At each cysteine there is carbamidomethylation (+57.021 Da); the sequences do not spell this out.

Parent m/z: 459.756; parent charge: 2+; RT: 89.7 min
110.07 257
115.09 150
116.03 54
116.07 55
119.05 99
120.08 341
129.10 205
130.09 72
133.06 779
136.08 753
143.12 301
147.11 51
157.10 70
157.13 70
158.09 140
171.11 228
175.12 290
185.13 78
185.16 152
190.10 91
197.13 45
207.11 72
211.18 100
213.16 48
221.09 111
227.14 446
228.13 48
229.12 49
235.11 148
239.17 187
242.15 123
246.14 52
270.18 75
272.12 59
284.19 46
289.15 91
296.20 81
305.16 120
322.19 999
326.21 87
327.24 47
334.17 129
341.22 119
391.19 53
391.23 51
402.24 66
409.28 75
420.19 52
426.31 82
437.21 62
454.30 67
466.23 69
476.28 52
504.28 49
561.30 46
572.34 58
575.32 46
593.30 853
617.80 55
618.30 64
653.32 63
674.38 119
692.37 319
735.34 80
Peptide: [+42.0106]-ALVGVDFR (0.99)
Modifications: acetylation on the N-terminus; Monoisotopic mass: 917.4971 Da; Explained intensity: 39%; From protein: DNA-directed RNA polymerase subunit (bma-ama-1, A0A0H5S9G0); Precursor neutral mass: 917.497 Da
Fragment ions:
120.08,immonium F
158.09,y1-NH3
175.12,y1
227.14,b2
270.18,LVG internal
272.12,GVD internal
305.16,y2-NH3
322.19,y2
326.21,b3
420.19,y3-NH3
437.21,y3
593.30,y5
692.37,y6

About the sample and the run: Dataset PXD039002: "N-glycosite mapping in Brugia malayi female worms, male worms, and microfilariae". organism=Brugia malayi. The sample: material: microfilariae; time: microfilariae; treatment: PNGase F deglycosylation in 18O water; extract: total tryptic peptides (no enrichment). Proteolysis was carried out with trypsin. Measured on Q Exactive (HCD).